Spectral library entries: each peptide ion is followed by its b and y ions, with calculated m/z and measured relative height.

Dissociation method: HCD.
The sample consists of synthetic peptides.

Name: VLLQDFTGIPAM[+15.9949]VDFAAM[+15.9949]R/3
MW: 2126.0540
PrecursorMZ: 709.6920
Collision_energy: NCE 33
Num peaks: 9
175.119 100 y1
213.160 7 b2
464.229 8 y4
570.762 14 y10++
611.297 5 y5
726.324 10 y6
825.392 6 y7
972.428 7 y8
1140.518 4 y10

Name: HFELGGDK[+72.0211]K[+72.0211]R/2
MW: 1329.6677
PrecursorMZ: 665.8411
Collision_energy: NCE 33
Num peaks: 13
175.119 28 y1
285.135 64 b2
375.235 2 y2
414.177 14 b3
527.261 8 b4
575.351 21 y3
584.283 2 b5
747.400 7 y5
756.331 4 b7
804.421 48 y6
917.505 46 y7
1046.548 100 y8
1193.616 78 y9

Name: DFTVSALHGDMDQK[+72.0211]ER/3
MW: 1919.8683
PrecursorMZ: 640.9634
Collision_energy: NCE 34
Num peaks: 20
175.119 28 y1
263.103 29 b2
304.162 5 y2
364.150 11 b3
504.278 6 y3
594.259 71 y9++
632.336 22 y4
650.801 11 y10++
686.320 7 y11++
729.836 42 y12++
747.363 11 y5
779.370 22 y13++
829.894 29 y14++
878.404 25 y6
993.431 15 y7
1050.452 100 y8
1187.511 48 y9
1300.595 6 y10
1371.632 2 y11
1458.664 4 y12

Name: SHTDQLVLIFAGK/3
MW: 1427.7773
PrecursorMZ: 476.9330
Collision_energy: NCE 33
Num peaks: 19
147.113 15 y1
204.134 46 y2
225.098 37 b2
268.166 1 y5++
275.171 56 y3
285.119 5 b5++
326.146 10 b3
341.661 3 b6++
374.242 15 y7++
391.196 2 b7++
422.240 90 y4
441.173 20 b4
535.324 46 y5
569.231 100 b5
648.408 74 y6
682.315 73 b6
747.476 18 y7
781.384 20 b7
894.468 5 b8

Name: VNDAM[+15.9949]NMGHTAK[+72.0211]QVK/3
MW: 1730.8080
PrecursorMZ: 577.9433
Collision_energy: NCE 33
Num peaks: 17
147.113 100 y1
214.119 44 b2
246.181 27 y2
374.240 10 y3
470.764 8 y8++
574.356 13 y4
593.306 28 y10++
645.393 22 y5
666.824 29 y11++
702.342 30 y12++
746.441 39 y6
759.856 40 y13++
816.877 29 y14++
883.500 22 y7
940.521 54 y8
1071.562 21 y9
1185.604 26 y10

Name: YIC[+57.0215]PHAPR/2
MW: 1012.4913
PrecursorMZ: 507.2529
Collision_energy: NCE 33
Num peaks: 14
175.119 9 y1
240.638 33 y4++
272.172 14 y2
277.155 20 b2
289.164 14 y5++
343.209 16 y3
369.179 23 y6++
425.721 4 y7++
437.185 8 b3
480.268 17 y4
577.320 100 y5
671.297 1 b5
737.351 79 y6
850.435 9 y7

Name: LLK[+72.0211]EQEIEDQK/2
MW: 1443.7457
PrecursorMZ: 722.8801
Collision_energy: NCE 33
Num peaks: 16
147.113 20 y1
227.175 21 b2
275.171 42 y2
390.198 38 y3
427.292 47 b3
519.241 43 y4
556.334 8 b4
609.796 23 y9++
632.325 32 y5
666.338 5 y10++
761.368 31 y6
813.435 8 b6
889.426 46 y7
1018.469 100 y8
1218.585 81 y9
1331.669 10 y10

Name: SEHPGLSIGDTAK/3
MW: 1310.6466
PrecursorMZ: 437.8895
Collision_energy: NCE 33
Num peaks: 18
147.113 30 y1
217.082 4 b2
218.150 22 y2
254.611 4 b5++
302.669 2 y6++
319.198 32 y3
354.141 56 b3
354.669 3 b7++
434.225 10 y4
451.194 2 b4
491.246 100 y5
508.215 23 b5
604.330 20 y6
621.299 20 b6
691.362 8 y7
708.331 25 b7
861.468 1 y9
958.520 2 y10

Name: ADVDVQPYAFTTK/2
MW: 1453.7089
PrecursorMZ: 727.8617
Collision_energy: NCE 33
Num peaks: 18
147.113 7 y1
187.071 24 b2
248.160 8 y2
286.140 22 b3
349.208 18 y3
401.167 57 b4
414.219 1 y7++
496.277 19 y4
500.235 11 b5
567.314 16 y5
628.294 2 b6
725.346 2 b7
730.377 7 y6
827.430 100 y7
955.488 12 y8
1054.557 10 y9
1169.584 17 y10
1268.652 2 y11

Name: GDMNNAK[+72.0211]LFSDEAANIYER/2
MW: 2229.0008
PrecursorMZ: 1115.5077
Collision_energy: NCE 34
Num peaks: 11
175.119 84 y1
467.225 28 y3
765.389 16 y6
803.335 17 b7
965.469 35 y8
1080.496 25 y9
1167.528 86 y10
1314.596 100 y11
1427.680 87 y12
1627.796 28 y13
1698.833 23 y14

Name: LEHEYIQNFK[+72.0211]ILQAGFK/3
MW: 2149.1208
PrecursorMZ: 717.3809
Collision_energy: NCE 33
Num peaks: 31
147.113 19 y1
243.134 3 b2
294.181 9 y2
332.195 1 y6++
336.653 1 b5++
351.203 20 y3
380.193 14 b3
388.737 1 y7++
393.195 1 b6++
422.240 41 y4
457.224 3 b7++
488.795 3 y8++
509.235 25 b4
514.246 3 b8++
550.298 29 y5
562.329 3 y9++
587.780 3 b9++
663.382 81 y6
672.299 55 b5
687.838 2 b10++
776.466 100 y7
785.383 42 b6
900.470 6 b14++
913.441 25 b7
976.583 51 y8
1027.484 24 b8
1123.651 13 y9
1174.553 39 b9
1237.694 7 y10
1374.669 5 b10
1487.753 2 b11

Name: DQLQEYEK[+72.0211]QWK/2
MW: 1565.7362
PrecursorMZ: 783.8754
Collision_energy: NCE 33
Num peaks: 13
147.113 17 y1
244.093 100 b2
333.192 17 y2
357.177 15 b3
461.251 11 y3
485.235 5 b4
614.278 5 b5
661.367 18 y4
790.409 16 y5
953.473 26 y6
1082.515 29 y7
1210.574 16 y8
1323.658 13 y9

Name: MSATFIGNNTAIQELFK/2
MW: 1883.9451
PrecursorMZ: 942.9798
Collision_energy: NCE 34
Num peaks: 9
147.113 35 y1
219.080 100 b2
294.181 24 y2
407.265 23 y3
536.308 26 y4
664.366 40 y5
777.451 33 y6
848.488 17 y7
949.535 18 y8

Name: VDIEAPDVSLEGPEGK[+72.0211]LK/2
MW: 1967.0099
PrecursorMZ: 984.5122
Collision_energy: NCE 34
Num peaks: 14
147.113 42 y1
215.103 43 b2
260.197 46 y2
328.187 29 b3
457.229 15 b4
517.334 25 y4
743.430 35 y6
800.451 67 y7
929.494 48 y8
1042.578 23 y9
1129.610 54 y10
1228.678 20 y11
1440.758 100 y13
1511.795 21 y14